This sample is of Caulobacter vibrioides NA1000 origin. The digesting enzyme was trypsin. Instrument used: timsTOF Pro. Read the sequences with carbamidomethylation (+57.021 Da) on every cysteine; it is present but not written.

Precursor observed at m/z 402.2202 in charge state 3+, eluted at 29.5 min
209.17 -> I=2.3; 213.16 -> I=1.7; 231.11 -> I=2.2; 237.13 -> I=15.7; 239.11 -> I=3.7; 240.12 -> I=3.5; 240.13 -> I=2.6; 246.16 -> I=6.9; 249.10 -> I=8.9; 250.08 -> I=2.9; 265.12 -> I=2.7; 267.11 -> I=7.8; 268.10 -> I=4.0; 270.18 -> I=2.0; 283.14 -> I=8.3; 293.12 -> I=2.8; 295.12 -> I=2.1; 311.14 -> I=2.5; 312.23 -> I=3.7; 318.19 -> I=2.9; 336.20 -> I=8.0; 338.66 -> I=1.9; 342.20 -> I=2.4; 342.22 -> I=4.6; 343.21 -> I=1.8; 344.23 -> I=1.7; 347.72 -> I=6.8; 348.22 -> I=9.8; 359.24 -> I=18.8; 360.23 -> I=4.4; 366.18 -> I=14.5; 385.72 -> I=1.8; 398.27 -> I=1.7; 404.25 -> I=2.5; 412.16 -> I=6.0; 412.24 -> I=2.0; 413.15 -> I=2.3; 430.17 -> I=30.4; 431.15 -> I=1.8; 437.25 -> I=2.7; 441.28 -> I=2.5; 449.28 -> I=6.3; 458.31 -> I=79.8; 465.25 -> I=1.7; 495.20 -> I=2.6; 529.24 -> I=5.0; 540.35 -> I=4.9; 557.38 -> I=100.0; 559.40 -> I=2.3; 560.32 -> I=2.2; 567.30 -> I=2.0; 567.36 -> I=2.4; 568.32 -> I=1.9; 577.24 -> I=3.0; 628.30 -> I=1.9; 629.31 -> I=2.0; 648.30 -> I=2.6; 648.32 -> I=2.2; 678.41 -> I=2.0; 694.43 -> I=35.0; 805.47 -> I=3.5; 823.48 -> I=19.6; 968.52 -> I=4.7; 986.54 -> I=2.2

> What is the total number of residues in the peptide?
Residue count: 10.

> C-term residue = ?
Arginine (R)

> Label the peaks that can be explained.
internal-VI 213.16
internal-HV 237.13
internal-EH-CO 239.11
y2 246.16
internal-EH-H2O 249.10
internal-EH 267.11
internal-YE 293.12
internal-VVI 312.23
internal-HVV 336.20
y3-NH3 342.22
y6²⁺ 347.72
y3 359.24
internal-EHV 366.18
internal-YEH-H2O 412.16
y7²⁺ 412.24
internal-YEH 430.17
y4-NH3 441.28
internal-HVVI 449.28
y4 458.31
internal-EHVV 465.25
internal-YEHV 529.24
y5-NH3 540.35
y5 557.38
y9²⁺ 567.30
internal-FYEH 577.24
y6 694.43
y7-H2O 805.47
y7 823.48
y8-H2O 968.52
y8 986.54

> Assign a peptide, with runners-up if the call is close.
1. AFYEHVVIAR [near certain]

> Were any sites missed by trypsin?
Zero.

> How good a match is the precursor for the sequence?
Error in ppm: -1.1 (calculated m/z 402.2206).

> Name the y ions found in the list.
y2, y3, y4, y5, y6, y7, y8 and y9.